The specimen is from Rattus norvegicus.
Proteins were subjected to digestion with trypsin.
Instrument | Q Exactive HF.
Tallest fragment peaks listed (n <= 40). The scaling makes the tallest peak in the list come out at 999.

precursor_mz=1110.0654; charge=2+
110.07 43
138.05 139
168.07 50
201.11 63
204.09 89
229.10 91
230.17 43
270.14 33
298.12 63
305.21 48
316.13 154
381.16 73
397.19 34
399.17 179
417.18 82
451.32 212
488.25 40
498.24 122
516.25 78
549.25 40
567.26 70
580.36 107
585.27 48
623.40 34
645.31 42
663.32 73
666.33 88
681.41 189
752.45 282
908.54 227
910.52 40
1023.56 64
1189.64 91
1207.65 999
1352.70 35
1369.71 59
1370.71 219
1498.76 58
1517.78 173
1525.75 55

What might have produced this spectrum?
SVPMSTVFYPSDGVATEK(+304.21)
Match confidence: probable, 90%
Lower-ranked matches: SVPMTSVFYPSDGVATEK(+304.21), unlikely, 5%
The peaks leave doubt about the order of one residue pair.

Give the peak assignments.
1207.65 y9, 752.45 y4, 908.54 y6, 1370.71 y10, 451.32 y1, 681.41 y3, 1517.78 y11, 316.13 internal PMS, 580.36 y2, 229.10 internal PM, 1189.64 y9-H2O, 417.18 internal PMST, 516.25 internal PMSTV, 663.32 internal PMSTVF, 1023.56 y7, 201.11 internal PM-CO, 298.12 internal PMS-H2O, 305.21 whole tag, 585.27 b6-H2O, 1352.70 y10-H2O, 397.19 b4-H2O